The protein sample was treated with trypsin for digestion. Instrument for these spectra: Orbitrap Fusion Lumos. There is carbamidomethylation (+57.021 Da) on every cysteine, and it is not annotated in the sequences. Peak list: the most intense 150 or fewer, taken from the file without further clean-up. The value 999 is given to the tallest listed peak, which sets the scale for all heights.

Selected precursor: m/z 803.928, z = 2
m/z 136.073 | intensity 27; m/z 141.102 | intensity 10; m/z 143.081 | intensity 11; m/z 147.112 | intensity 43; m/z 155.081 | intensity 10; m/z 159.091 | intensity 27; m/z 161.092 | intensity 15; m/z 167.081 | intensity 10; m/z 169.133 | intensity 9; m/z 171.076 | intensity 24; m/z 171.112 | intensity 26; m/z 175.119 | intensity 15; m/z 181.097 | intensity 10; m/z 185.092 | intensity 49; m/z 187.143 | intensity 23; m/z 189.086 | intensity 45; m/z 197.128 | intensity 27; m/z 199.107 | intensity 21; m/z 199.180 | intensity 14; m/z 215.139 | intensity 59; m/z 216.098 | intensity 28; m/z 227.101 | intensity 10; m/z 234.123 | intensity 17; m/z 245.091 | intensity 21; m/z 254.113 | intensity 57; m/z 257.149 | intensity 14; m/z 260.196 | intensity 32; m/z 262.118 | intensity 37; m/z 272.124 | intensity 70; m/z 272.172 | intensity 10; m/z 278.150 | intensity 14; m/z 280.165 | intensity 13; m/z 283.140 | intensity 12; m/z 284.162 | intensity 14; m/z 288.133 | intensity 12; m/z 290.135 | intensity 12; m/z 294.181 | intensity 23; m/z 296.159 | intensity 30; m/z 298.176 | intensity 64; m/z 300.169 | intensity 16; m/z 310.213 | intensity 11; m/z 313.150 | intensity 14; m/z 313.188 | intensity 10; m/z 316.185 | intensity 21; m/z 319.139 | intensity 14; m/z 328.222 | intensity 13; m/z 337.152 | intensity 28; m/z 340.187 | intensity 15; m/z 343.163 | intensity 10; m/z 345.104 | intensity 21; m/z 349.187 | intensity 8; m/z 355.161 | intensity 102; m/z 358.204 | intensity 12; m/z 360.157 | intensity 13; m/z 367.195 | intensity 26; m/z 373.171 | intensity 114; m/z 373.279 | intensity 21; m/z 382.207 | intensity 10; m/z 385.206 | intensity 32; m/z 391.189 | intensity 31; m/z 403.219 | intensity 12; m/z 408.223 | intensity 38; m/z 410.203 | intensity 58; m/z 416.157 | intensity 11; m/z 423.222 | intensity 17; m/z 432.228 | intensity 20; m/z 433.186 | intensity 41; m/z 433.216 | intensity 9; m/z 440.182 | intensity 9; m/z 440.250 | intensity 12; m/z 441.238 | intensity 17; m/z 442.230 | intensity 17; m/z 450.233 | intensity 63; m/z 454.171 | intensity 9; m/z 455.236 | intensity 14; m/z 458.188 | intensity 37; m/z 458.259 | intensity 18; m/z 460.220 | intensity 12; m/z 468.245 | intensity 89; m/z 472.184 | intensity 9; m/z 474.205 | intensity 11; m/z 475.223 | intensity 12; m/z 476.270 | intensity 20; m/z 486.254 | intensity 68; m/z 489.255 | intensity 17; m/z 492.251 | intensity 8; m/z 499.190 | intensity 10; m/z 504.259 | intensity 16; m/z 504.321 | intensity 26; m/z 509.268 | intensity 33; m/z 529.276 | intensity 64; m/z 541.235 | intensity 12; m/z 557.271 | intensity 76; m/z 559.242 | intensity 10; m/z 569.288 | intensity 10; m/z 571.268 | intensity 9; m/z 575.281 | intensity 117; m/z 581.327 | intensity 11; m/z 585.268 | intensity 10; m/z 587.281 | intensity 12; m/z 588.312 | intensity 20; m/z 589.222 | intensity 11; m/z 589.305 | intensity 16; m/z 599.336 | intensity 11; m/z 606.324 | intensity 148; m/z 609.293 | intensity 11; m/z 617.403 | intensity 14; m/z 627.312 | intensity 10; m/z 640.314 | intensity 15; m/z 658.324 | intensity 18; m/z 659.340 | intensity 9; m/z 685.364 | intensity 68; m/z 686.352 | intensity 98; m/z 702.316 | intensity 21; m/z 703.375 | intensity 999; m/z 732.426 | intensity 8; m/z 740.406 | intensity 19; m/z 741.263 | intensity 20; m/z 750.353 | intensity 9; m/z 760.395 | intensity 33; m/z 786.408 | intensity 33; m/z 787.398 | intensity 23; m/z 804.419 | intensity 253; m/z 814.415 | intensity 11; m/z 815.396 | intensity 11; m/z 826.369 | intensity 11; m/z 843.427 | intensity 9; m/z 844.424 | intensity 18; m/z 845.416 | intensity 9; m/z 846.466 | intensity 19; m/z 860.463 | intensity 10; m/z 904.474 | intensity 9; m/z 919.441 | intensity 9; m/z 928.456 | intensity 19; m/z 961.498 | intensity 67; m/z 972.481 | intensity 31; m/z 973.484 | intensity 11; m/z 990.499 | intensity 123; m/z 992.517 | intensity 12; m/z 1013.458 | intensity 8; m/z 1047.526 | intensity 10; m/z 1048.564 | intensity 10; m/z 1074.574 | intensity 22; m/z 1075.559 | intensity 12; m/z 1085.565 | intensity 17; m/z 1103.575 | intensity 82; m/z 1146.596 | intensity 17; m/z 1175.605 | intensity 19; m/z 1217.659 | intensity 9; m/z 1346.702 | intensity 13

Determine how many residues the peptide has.
Number of residues: 14.

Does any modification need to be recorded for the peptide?
No modification to report.

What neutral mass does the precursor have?
1605.841 Da, the result of (m/z minus 1.00728) times 2.

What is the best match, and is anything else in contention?
TSTTLIWTPPTNFK - high

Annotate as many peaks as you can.
147.112 (y1), 159.091 (imm. W), 161.092 (a2), 171.076 (b2-H2O), 171.112 (int. TP-CO), 181.097 (int. TP-H2O), 187.143 (int. TL-CO), 189.086 (b2), 197.128 (int. TL-H2O), 199.107 (int. TP), 215.139 (int. TL), 216.098 (int. TN), 234.123 (int. NF-CO), 262.118 (int. NF), 272.124 (b3-H2O), 278.150 (int. TPP-H2O), 288.133 (int. WT), 290.135 (b3), 294.181 (y2), 296.159 (int. TPP), 298.176 (int. TTL-H2O), 300.169 (int. IW), 310.213 (int. TLI-H2O), 313.150 (int. PTN), 316.185 (int. TTL), 328.222 (int. TLI), 373.171 (b4-H2O), 403.219 (int. STTL), 408.223 (y3), 410.203 (int. PPTN), 460.220 (int. PTNF), 476.270 (a5), 486.254 (b5-H2O), 492.251 (y4-NH3), 504.259 (b5), 509.268 (y4), 557.271 (int. PPTNF), 588.312 (y5-H2O), 589.305 (y5-NH3), 599.336 (b6-H2O), 606.324 (y5), 685.364 (y6-H2O), 686.352 (y6-NH3), 703.375 (y6), 786.408 (y7-H2O), 787.398 (y7-NH3), 904.474 (b8), 972.481 (y8-H2O), 973.484 (y8-H2O isotope), 990.499 (y8), 1085.565 (y9-H2O), 1103.575 (y9)

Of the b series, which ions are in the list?
b2, b3, b5 and b8.

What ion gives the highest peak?
mz=703.375; ion=y6; description=the last 6 residues (PPTNFK), charge 1+

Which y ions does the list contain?
y1, y2, y3, y4, y5, y6, y8 and y9.